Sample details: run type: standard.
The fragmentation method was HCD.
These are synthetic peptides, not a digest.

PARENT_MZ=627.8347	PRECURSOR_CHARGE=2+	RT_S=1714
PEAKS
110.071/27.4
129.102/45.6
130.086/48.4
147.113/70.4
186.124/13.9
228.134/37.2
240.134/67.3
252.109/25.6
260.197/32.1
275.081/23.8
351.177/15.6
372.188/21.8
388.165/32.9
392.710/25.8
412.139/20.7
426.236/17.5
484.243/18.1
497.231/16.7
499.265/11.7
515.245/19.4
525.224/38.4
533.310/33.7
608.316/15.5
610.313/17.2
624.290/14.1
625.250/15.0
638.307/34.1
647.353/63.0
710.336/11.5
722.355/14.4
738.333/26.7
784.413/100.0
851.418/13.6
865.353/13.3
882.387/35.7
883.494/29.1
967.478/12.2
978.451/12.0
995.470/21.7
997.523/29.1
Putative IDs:
1. GSLNVHNC[Carbamidomethyl]LIK (confident)
Mass error: -0.2 ppm
Annotation:
- imm(H), 110.071
- y1-H2O, 129.102
- y1-NH3, 130.086
- y1, 147.113
- int LN, 228.134
- b3-H2O, 240.134
- int HN, 252.109
- y2, 260.197
- int NC[Carbamidomethyl], 275.081
- int NVH, 351.177
- b4, 372.188
- int NC[Carbamidomethyl]L, 388.165
- y6^2, 392.710
- int HNC[Carbamidomethyl], 412.139
- y8^2, 499.265
- int HNC[Carbamidomethyl]L, 525.224
- y4, 533.310
- b6, 608.316
- y5, 647.353
- b7, 722.355
- y6, 784.413
- b8-NH3, 865.353
- b8, 882.387
- a9, 967.478
- b9-NH3, 978.451
- b9, 995.470
- y8, 997.523